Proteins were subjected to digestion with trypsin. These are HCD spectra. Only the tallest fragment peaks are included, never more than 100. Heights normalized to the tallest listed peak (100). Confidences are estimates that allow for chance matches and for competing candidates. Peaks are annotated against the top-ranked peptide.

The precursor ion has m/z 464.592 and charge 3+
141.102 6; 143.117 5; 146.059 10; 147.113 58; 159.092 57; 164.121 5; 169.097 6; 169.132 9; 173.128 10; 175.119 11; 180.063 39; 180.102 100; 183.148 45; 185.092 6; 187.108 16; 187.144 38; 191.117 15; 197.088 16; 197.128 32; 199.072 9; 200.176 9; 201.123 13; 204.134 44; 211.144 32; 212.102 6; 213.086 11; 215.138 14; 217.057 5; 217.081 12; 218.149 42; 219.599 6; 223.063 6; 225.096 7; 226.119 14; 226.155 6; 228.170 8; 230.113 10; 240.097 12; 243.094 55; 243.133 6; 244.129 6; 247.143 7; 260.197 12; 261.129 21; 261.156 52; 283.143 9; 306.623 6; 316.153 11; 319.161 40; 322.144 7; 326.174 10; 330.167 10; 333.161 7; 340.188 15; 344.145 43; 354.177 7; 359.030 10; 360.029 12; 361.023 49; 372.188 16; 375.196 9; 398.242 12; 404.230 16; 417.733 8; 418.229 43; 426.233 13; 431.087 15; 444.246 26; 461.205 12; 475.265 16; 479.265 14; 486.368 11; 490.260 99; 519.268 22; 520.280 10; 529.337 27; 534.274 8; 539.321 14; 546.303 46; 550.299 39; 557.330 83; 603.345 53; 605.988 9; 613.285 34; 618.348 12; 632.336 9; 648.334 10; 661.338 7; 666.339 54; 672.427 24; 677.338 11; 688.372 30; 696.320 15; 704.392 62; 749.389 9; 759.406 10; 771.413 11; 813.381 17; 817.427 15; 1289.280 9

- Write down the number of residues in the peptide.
  Its length is 12 residues.

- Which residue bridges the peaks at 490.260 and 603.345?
  The observed gap, 113.085, agrees with the residue mass of leucine or isoleucine (L/I), 113.084.

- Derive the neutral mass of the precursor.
  The value is 1390.754 Da, the product of (m/z − 1.00728) and 3.

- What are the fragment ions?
  m/z 147.113: y_1
m/z 200.176: a_2
m/z 211.144: b_2-NH3
m/z 228.170: b_2
m/z 244.129: y_2-NH3
m/z 261.156: y_2
m/z 316.153: internal VTD
m/z 330.167: internal TDL
m/z 372.188: y_3-NH3
m/z 426.233: b_4-H2O
m/z 444.246: b_4
m/z 461.205: internal TDLM
m/z 490.260: y_4
m/z 529.337: a_5
m/z 539.321: b_5-H2O
m/z 557.330: b_5
m/z 603.345: y_5
m/z 632.336: y_11^2
m/z 688.372: b_6
m/z 704.392: y_6
m/z 771.413: b_7-H2O
m/z 817.427: y_7-H2O

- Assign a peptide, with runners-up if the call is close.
  KVTDLMTLTQNK
Confidence: confident
Close rivals: -

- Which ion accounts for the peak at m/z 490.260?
  m/z 490.260 is y_4: the last 4 residues (TQNK), charge 1+.